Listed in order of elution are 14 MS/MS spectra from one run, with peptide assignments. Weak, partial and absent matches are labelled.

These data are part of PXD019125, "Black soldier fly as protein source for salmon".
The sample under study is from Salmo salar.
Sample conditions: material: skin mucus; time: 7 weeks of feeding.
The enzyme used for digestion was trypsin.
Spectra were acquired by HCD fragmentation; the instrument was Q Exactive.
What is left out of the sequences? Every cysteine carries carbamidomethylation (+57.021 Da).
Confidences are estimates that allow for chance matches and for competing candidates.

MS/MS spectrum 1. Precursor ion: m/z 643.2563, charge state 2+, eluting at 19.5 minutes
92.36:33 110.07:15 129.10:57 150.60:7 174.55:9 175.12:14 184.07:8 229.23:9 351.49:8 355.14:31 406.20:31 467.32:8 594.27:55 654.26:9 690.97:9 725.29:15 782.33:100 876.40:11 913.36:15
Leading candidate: SGGGGGMGMGMGSSR (0.90)
Identified fragments: {"y1": 175.12, "b3-18": 184.07, "b6-18": 355.14, "y4": 406.20, "y6": 594.27, "y8": 782.33, "y9": 913.36}

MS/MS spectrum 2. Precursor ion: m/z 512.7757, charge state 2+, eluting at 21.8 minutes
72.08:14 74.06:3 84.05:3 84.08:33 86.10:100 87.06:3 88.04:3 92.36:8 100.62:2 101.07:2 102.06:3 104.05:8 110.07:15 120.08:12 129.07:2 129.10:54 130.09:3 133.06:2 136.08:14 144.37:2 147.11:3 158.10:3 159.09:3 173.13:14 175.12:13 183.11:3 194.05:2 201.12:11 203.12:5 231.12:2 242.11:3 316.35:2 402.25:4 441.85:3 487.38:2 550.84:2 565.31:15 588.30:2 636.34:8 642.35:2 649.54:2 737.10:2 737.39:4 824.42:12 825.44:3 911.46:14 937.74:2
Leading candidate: ISSTAYGGLR (0.99)
Protein: Keratin, type I cytoskeletal 18 (LOC106583606, A0A1S3P782)
Identified fragments: {"immonium T": 74.06, "immonium L/I": 86.10, "immonium Y": 136.08, "a2": 173.13, "y1": 175.12, "b2-18": 183.11, "b2": 201.12, "y4": 402.25, "y5": 565.31, "y6": 636.34, "y7": 737.39, "y8": 824.42, "y9": 911.46}

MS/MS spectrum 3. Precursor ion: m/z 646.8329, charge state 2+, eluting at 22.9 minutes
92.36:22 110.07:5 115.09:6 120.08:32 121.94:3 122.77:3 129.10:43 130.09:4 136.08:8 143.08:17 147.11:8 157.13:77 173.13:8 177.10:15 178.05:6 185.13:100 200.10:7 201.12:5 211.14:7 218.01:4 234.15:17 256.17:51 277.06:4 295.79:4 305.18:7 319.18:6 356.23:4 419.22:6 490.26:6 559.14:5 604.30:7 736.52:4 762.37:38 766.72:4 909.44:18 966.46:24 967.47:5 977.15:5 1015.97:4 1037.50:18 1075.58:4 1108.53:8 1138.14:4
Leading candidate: ALAAGFGTNANASK (0.99)
Identified fragments: {"internal-AA-28": 115.09, "immonium F": 120.08, "y1-18": 129.10, "y1-17": 130.09, "internal-AA": 143.08, "y1": 147.11, "a2": 157.13, "b2": 185.13, "internal-AAG": 200.10, "y2": 234.15, "b3": 256.17, "y3": 305.18, "y4": 419.22, "y5": 490.26, "y6": 604.30, "y8": 762.37, "y9": 909.44, "y10": 966.46, "y11": 1037.50, "y12": 1108.53}

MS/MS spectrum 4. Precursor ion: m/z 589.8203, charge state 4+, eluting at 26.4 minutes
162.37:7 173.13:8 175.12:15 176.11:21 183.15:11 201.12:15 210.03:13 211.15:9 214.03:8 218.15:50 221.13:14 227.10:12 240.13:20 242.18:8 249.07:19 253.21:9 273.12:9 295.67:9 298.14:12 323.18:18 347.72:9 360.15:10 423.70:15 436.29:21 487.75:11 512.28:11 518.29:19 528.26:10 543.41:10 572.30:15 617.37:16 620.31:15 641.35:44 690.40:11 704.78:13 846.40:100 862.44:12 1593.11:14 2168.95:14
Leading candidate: FTENKVKDLPPLKPEAMAEAK (0.90)
Identified fragments: {"internal-LP-28": 183.15, "y2-17": 201.12, "internal-LP": 211.15, "y2": 218.15, "a2": 221.13, "internal-PE": 227.10, "internal-LK": 242.18, "internal-PEA": 298.14, "b3-18": 360.15, "y8(2+)": 423.70, "internal-PPLK": 436.29, "y9(2+)": 487.75, "b5": 620.31, "y12(2+)": 641.35, "y8": 846.40}

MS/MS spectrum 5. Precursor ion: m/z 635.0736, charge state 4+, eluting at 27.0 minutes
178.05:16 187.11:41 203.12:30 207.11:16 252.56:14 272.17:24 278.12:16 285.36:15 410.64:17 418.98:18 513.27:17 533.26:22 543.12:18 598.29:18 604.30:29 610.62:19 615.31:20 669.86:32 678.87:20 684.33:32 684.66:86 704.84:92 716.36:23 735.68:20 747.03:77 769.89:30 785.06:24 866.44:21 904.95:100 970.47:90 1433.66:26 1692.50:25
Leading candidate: SVIGLQMGTNKGASQAGMTGYGRPR (0.90)
Identified fragments: {"b2": 187.11, "y2": 272.17, "internal-GYG": 278.12, "y10(2+)": 533.26, "y14(2+)": 704.84, "b18(2+)": 866.44, "y18(2+)": 904.95, "y19(2+)": 970.47}

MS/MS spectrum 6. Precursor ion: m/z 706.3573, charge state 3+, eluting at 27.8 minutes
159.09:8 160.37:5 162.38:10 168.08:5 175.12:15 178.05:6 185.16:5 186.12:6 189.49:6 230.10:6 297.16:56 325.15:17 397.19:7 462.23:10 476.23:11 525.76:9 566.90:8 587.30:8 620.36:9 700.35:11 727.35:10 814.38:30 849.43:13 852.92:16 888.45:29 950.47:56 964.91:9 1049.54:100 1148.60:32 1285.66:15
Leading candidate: QGGVASGFQHVVTNDMSVKR (0.90)
Protein: Macrophage-capping protein (LOC106598932, A0A1S3QZ97)
Identified fragments: {"b2-18": 168.08, "y1": 175.12, "b4-17": 325.15, "b10-18(2+)": 476.23, "b11-18(2+)": 525.76, "y5": 620.36, "prec-18(3+)": 700.35, "b9-18": 814.38, "y7": 849.43, "y15(2+)": 852.92, "y16(2+)": 888.45, "y8": 950.47, "y9": 1049.54, "y10": 1148.60, "y11": 1285.66}

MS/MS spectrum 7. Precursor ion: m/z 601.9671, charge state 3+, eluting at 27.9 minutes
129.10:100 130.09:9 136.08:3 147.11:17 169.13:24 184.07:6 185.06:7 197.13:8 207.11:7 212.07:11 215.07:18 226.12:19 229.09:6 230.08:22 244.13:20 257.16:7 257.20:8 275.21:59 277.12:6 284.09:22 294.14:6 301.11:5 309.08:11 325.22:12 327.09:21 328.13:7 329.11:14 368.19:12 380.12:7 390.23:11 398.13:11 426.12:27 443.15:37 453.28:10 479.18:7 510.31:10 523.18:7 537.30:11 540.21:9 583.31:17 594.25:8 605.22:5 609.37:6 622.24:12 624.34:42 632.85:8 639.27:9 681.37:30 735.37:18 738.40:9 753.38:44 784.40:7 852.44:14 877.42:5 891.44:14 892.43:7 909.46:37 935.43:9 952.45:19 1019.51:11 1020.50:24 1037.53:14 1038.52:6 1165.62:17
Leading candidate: (+42.01)-GDNNPVKQGVESFDKK (0.99)
Protein: Thymosin beta (TYBA, B9EPG7)
Identified fragments: {"y1-18": 129.10, "y1-17": 130.09, "y1": 147.11, "internal-PV-28": 169.13, "internal-PV": 197.13, "b2": 215.07, "internal-NN": 229.09, "internal-DN": 230.08, "internal-DK": 244.13, "internal-KQ": 257.16, "y2-18": 257.20, "y2": 275.21, "a3": 301.11, "internal-PVK": 325.22, "b3": 329.11, "y6-18(2+)": 368.19, "y3": 390.23, "b4-17": 426.12, "b4": 443.15, "internal-PVKQ": 453.28, "internal-ESFD": 479.18, "b5-17": 523.18, "y4": 537.30, "b5": 540.21, "y10(2+)": 583.31, "internal-PVKQGV": 609.37, "b6-17": 622.24, "y5": 624.34, "y11(2+)": 632.85, "b6": 639.27, "y12(2+)": 681.37, "y6-18": 735.37, "y13(2+)": 738.40, "y6": 753.38, "y7": 852.44, "b8-18": 877.42, "y8-17": 892.43, "y8": 909.46, "b9-17": 935.43, "b9": 952.45, "y9-18": 1019.51, "y9-17": 1020.50, "y9": 1037.53, "y10": 1165.62}

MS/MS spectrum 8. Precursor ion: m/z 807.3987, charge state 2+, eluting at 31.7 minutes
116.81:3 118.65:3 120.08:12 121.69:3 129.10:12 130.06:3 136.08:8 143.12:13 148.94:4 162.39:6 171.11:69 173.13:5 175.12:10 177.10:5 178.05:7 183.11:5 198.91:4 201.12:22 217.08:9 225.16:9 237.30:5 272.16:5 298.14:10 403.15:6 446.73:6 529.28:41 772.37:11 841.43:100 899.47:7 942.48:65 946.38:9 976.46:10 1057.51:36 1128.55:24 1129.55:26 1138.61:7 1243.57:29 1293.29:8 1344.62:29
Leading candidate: VAVTDADTPNTPAWR (0.99)
Identified fragments: {"a2": 143.12, "b2": 171.11, "internal-VT-28": 173.13, "y1": 175.12, "internal-VT-18": 183.11, "internal-VT": 201.12, "internal-TD": 217.08, "internal-AVT": 272.16, "internal-TDAD": 403.15, "y4": 529.28, "y7": 841.43, "y8": 942.48, "y9": 1057.51, "y10": 1128.55, "y10 M+1": 1129.55, "y11": 1243.57, "y12": 1344.62}

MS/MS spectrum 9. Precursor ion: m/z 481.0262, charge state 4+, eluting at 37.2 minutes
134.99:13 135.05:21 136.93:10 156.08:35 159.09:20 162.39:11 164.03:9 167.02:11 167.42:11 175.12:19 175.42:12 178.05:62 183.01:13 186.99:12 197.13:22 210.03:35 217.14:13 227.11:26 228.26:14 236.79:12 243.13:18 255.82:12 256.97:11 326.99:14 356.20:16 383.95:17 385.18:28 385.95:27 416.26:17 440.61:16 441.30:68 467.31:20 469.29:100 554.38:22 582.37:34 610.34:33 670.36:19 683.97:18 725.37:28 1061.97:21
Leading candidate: RAAGLILEMIKDGHIAGR (0.90)
Protein: RuvB-like helicase (ruvbl2, A0A1S3RHE4)
Identified fragments: {"y1": 175.12, "b4": 356.20, "y4": 416.26, "a5": 441.30, "b5": 469.29, "a6": 554.38, "b6": 582.37, "y6": 610.34, "y12(2+)": 670.36, "y7": 725.37}

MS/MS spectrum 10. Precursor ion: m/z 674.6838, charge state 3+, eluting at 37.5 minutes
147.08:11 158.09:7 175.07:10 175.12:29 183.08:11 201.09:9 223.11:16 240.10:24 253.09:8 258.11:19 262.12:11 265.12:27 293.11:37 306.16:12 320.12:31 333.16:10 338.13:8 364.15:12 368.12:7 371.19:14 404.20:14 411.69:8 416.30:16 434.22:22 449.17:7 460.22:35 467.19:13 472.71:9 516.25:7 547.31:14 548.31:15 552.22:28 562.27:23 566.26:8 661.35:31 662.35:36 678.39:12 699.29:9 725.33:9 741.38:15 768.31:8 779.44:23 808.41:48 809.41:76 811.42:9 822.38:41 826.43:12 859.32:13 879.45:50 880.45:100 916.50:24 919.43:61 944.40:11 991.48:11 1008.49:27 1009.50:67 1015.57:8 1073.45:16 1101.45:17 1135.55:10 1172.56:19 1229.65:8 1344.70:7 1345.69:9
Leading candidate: (+42.01)-ASGIAVHDDVVHTFDKIR (0.99)
Protein: Cofilin-2 (COF2, B9ELX6)
Identified fragments: {"y1-17": 158.09, "y1": 175.12, "b2-18": 183.08, "b2": 201.09, "b3-18": 240.10, "b3": 258.11, "b4": 371.19, "y3": 416.30, "y5": 678.39, "y12(2+)": 741.38, "y6": 779.44, "y14(2+)": 826.43, "y7": 916.50, "y8": 1015.57, "y10": 1229.65, "y11": 1344.70}
Probable co-eluting peptide: SSYEAFNIQMR (2+), giving b2 175.07, y2 306.16, b3 338.13, y3 434.22, y5 661.35, y6 808.41, y7 879.45, y8 1008.49

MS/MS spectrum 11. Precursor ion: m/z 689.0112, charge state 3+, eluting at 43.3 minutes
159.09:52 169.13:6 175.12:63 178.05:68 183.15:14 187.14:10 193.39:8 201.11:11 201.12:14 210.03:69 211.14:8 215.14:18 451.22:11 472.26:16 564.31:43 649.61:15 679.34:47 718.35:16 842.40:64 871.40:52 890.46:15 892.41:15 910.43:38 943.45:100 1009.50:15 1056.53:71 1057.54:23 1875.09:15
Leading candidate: SSAKATGSYGVLTYDLFER (0.90)
Protein: Cytolysin RTX-A-like (LOC106607311, A0A1S3S5L1)
Identified fragments: {"y1": 175.12, "internal-LT-28": 187.14, "internal-LT": 215.14, "y4": 564.31, "y5": 679.34, "y6": 842.40, "b10-18": 892.41, "b10": 910.43, "y7": 943.45, "b11": 1009.50, "y8": 1056.53}

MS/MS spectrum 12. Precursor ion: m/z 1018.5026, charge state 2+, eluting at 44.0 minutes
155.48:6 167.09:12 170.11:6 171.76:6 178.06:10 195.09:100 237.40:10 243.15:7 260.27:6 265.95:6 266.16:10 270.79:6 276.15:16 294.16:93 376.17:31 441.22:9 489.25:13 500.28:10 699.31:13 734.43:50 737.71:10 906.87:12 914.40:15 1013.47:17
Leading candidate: GHVFEESQVMGTPMFIVK (0.90)
Protein: Elongation factor 2 (EF2, C0HAQ6)
Identified fragments: {"a2": 167.09, "b2": 195.09, "a3": 266.16, "b3-18": 276.15, "b3": 294.16, "internal-PMF": 376.17, "internal-PMFI": 489.25, "b6": 699.31, "y6": 734.43, "b8": 914.40, "b9": 1013.47}

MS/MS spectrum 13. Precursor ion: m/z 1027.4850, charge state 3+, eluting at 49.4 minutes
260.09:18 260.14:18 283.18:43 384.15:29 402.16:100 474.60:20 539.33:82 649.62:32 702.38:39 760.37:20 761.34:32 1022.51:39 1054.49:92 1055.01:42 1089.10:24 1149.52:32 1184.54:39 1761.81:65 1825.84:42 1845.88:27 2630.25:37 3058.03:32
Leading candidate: SGDAAIVDMIPGKPM(+15.99)CVESFQEYPPLGR (0.55)
Identified fragments: {"b3": 260.09, "internal-PGK": 283.18, "b5-18": 384.15, "b5": 402.16, "y5": 539.33, "y6": 702.38, "y18(2+)": 1054.49, "y15": 1825.84}

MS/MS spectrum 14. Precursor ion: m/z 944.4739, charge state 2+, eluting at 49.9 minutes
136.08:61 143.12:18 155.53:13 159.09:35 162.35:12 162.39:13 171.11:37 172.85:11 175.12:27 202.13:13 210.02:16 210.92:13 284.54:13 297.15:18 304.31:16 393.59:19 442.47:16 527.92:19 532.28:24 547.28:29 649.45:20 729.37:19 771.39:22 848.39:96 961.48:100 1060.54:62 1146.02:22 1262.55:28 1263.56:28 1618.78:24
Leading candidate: VAVGSDADLVIWDSDAVR (0.90)
Protein: Dihydropyrimidinase-related protein 3 isoform X1 (LOC106567513, A0A1S3LN87)
Identified fragments: {"a2": 143.12, "immonium W": 159.09, "b2": 171.11, "y1": 175.12, "y5": 547.28, "y7": 848.39, "y8": 961.48, "y9": 1060.54, "y15": 1618.78}